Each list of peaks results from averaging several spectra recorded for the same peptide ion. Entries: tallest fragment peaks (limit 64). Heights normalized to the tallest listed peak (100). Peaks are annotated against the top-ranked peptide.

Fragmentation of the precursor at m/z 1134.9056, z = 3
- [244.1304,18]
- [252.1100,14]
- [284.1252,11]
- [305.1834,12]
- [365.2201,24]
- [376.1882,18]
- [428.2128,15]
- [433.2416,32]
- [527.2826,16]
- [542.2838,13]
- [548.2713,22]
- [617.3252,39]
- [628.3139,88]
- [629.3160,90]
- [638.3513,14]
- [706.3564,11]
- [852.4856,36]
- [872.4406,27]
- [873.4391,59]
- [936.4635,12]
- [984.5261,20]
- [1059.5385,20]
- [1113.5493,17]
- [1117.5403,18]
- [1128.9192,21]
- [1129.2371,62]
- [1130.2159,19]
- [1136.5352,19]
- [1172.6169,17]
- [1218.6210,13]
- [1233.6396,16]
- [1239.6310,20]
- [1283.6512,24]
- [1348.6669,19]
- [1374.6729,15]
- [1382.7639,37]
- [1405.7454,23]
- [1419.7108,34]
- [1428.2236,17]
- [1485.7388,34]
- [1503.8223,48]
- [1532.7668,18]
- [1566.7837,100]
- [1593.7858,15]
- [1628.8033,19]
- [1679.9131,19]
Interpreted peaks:
- 305.1834: y3
- 433.2416: y4
- 548.2713: y5
- 1233.6396: y11
- 617.3252: y11^2+
- 1348.6669: y12
- 1419.7108: y13
- 1374.6729: y24^2+
- 542.2838: b5
- 1239.6310: b11
- 1428.2236: b25^2+
- 1485.7388: b26^2+
- 1628.8033: b29^2+
- 1117.5403: y10-17
- 1128.9192: prec-18^3+
- 1129.2371: prec-17^3+
- 428.2128: LANE internal
Top candidate: EVLEALANERNPLYEEIADVTIRTDDQSAK
Probability: 90%
PTMs: none | Molecular formula: C145H236N40O54 | Theoretical neutral mass: 3401.6951 Da | Explained intensity: 33% | Cleavages seen: 10 of 29 | Taxon: Escherichia coli

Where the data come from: Organism: Escherichia coli. Fragmentation used: HCD.